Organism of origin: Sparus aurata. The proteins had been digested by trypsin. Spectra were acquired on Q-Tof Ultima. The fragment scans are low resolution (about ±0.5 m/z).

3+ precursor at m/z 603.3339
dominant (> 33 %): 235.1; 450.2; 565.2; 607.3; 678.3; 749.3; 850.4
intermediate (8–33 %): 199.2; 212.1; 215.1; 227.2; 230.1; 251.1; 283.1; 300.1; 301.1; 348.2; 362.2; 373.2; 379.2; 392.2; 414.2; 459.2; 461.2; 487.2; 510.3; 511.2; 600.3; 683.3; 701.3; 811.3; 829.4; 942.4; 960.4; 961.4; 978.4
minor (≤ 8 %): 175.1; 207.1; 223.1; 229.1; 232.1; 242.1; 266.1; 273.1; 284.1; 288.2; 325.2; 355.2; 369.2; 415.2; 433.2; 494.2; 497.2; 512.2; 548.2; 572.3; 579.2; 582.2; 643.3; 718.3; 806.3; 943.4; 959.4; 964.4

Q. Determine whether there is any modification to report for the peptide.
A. Yes, list carbamidomethylation on C9.

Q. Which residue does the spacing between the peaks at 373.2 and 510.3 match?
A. For a gap of 137.1, the match is histidine (H), with residue mass 137.1.

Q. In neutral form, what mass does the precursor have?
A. In daltons, 1806.980, from (m/z − 1.00728) × 3.

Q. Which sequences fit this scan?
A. SVYHLTQLC[+57.0215]VPHLIK
Probability: 99%

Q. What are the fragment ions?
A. 607.3 is y5, 301.1 is b5^2+, 487.2 is b4, 600.3 is b5, 942.4 is b8, 683.3 is b6-H2O, 829.4 is b7, 811.3 is y13^2+ or b7-H2O, 701.3 is b6, 459.2 is a4, 373.2 is y3, 510.3 is y4, 242.1 is y2-H2O, 572.3 is a5, 718.3 is b12^2+, 582.2 is b5-H2O, 355.2 is y3-H2O, 943.4 is b8 13C

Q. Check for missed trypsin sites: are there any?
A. Missed cleavages: none.

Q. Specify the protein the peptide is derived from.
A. Zgc:101858 (zgc:101858, A0A671XMP5), residues 155 to 169.

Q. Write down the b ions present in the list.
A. b4, b5, b6, b7, b8 and b12.